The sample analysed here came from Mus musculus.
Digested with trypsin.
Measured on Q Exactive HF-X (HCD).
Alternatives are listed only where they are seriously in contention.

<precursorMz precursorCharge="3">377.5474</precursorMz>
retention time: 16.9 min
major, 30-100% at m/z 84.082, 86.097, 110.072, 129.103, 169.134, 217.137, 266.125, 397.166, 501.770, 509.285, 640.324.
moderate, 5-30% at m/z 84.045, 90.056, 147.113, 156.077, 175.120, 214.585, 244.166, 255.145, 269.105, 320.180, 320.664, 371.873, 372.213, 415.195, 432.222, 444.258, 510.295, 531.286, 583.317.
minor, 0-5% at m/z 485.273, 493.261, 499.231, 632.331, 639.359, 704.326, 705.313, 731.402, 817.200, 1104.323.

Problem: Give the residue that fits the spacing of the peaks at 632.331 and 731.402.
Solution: Here the gap is 99.071, a match for valine (V) with its residue mass of 99.068.

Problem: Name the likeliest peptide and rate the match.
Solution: KDRVTVQER
Assignment confidence: 99%
Not ruled out: none

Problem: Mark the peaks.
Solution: 175.120 is y(1)+ +R | 432.222 is y(3)+ +QE | 531.286 is y(4)+ +V | 632.331 is y(5)+ +T | 731.402 is y(6)+ +V | 444.258 is y(7)++ +R | 501.770 is y(8)++ +D | 415.195 is y(3)-NH3+ | 493.261 is y(8)-NH3++ | 583.317 is b(5)-NH3+ | 371.873 is p-NH3+++ | 84.045 is imm(E-H2O) | 84.082 is imm(K-NH3)

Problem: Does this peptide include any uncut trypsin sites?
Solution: 2 missed, following K1 and R3.

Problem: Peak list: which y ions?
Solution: y1, y3, y4, y5, y6, y7 and y8.

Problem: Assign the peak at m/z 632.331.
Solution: Ion: y(5)+. m/z: 632.331. Corresponds to the last 5 residues (TVQER), charge 1+.